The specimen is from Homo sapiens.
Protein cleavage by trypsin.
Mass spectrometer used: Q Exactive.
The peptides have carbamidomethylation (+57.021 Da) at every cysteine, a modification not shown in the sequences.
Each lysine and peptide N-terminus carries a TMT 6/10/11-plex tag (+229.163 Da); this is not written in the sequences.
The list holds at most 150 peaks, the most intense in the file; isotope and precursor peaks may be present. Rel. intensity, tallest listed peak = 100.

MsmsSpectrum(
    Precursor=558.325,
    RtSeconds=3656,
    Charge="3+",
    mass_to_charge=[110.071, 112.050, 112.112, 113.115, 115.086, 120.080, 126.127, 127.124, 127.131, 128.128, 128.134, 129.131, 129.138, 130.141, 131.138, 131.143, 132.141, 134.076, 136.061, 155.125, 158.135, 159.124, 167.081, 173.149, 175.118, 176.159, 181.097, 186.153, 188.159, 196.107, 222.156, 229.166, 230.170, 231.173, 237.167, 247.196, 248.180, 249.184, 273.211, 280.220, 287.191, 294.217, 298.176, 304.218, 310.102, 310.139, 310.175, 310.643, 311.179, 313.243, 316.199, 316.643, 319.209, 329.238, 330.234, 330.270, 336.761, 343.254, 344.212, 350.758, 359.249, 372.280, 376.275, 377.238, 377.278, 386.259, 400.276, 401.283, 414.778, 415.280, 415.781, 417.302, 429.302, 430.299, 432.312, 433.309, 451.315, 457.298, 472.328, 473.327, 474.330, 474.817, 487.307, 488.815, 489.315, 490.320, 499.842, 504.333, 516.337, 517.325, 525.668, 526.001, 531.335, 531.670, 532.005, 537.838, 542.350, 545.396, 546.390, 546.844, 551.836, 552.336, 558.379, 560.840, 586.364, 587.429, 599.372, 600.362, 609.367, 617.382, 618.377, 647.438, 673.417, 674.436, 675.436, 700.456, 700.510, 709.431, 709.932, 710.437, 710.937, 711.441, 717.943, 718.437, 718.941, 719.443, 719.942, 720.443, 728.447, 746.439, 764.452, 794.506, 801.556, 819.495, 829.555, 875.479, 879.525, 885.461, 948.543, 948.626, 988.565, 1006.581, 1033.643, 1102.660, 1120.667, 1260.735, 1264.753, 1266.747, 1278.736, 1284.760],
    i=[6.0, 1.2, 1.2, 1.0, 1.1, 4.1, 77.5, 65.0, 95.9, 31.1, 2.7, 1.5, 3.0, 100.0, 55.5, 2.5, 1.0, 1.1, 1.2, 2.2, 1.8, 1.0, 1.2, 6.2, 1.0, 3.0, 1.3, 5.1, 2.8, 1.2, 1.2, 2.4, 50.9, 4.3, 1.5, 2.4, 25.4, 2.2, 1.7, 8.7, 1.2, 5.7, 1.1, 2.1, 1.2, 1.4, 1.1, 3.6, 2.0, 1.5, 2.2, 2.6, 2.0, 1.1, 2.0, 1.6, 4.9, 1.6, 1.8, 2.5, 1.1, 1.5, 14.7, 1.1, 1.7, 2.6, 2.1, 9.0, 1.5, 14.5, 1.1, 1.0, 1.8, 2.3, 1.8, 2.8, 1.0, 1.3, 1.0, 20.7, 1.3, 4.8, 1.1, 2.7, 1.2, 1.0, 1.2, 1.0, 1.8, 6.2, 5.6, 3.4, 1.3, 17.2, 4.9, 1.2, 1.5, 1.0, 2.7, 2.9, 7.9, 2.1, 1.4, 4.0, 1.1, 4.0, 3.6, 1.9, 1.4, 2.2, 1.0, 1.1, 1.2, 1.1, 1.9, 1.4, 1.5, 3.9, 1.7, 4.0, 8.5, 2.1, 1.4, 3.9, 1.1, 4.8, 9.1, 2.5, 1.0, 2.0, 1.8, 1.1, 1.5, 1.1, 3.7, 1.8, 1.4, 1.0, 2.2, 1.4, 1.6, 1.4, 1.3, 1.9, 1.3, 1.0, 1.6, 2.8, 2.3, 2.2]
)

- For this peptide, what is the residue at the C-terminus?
  Residue: lysine (K).

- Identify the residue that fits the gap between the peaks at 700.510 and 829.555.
  Gap: 129.045 | Match: glutamate (E) | Residue mass: 129.043

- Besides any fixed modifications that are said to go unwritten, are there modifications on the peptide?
  Yes, it has phosphorylation on S6.

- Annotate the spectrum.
  120.080 imm F, 126.127 tag reporter, 127.124 tag reporter, 127.131 tag reporter, 128.128 tag reporter, 128.134 tag reporter, 129.131 tag reporter, 129.138 tag reporter, 130.141 tag reporter, 131.138 tag reporter, 131.143 tag reporter, 132.141 tag reporter 13C, 230.170 whole tag, 231.173 whole tag 13C, 237.167 y2^2, 294.217 b1^2, 350.758 b2^2, 359.249 y1-NH3, 376.275 y1, 377.278 y1 13C, 415.280 b3^2, 415.781 b3^2 13C, 473.327 y2, 474.330 y2 13C, 488.815 b4^2, 489.315 b4^2 13C, 517.325 b5^2, 525.668 parent-H3PO4^3, 526.001 parent-H3PO4^3 13C, 542.350 y3-H3PO4, 551.836 b6-H3PO4^2, 552.336 b6-H3PO4^2 13C, 587.429 b1, 599.372 y4-H3PO4, 600.362 b7-H3PO4^2, 700.510 b2, 746.439 y5-H3PO4, 801.556 a3, 829.555 b3, 875.479 y6-H3PO4, 988.565 y7-H3PO4, 1033.643 b5, 1102.660 b6-H3PO4

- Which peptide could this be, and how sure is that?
  KLEFGS(+79.97)PK
Chance of being right: 0.99

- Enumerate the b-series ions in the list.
  b1, b2, b3, b4 and b5.

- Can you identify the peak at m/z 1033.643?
  Identity of m/z 1033.643: b5 - the first 5 residues (KLEFG), charge 1+.